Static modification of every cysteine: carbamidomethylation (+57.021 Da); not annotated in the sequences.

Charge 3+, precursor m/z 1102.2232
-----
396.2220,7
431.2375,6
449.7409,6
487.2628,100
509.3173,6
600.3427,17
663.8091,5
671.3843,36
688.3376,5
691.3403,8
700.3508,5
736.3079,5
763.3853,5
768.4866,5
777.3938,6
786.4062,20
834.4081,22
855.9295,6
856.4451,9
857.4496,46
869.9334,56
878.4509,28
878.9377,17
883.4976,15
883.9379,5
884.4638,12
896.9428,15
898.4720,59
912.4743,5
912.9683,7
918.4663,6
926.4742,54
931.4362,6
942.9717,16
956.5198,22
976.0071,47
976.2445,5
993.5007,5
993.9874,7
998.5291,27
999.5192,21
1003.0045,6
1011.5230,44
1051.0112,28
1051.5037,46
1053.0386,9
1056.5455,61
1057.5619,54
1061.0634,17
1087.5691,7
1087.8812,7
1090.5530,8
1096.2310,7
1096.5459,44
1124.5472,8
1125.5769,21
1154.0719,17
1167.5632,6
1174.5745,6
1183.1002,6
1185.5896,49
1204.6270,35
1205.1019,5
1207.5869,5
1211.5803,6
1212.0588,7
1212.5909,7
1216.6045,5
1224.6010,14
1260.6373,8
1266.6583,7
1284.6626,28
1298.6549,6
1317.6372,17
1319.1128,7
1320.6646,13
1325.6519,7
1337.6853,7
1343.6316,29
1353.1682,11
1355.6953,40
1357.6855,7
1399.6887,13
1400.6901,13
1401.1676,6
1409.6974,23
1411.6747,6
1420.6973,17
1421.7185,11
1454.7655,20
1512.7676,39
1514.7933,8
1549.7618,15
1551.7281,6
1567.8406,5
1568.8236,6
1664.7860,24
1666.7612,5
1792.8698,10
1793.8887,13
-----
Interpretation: TLNALRVDDEGNTIKDETDFTVADAIPGSAR
Confidence: 90%
Other candidates: none close
Formula: C139H226N40O53 | Mass error: +7.8 ppm | Share of listed intensity explained: 51% | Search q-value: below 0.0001 | Stretches of unproven order: T1-V7, E10-N12, P27-R31
Fragment ions:
487.2628	y5
600.3427	y6
671.3843	y7
691.3403	b13-H2O²⁺
700.3508	b13²⁺
768.4866	b7
786.4062	y8
857.4496	y9
869.9334	b16-NH3²⁺
878.4509	b16²⁺
883.4976	b8
896.9428	y17²⁺
942.9717	b17²⁺
956.5198	y10
993.5007	b18²⁺
998.5291	b9
1051.0112	b19²⁺
1051.5037	b19²⁺ 13C
1057.5619	y11
1096.2310	precursor-H2O³⁺
1096.5459	precursor-NH3³⁺
1124.5472	b20²⁺
1154.0719	y22²⁺
1167.5632	b11-NH3
1204.6270	y12
1211.5803	y23²⁺
1224.6010	b22²⁺
1298.6549	b12
1317.6372	b24²⁺
1353.1682	b25²⁺
1399.6887	b13
1400.6901	b26-H2O²⁺
1401.1676	b26-NH3²⁺
1409.6974	b26²⁺
1420.6973	y14
1512.7676	b14
1549.7618	y15
1664.7860	y16
1792.8698	y17

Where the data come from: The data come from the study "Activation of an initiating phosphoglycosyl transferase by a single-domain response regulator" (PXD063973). This one is from Myxococcus xanthus DK 1622. Recorded for this sample: strain: DK1622 background; material: cells. The digestion used trypsin. The peptide ions were fragmented by HCD; the mass spectrometer was Orbitrap Exploris 480.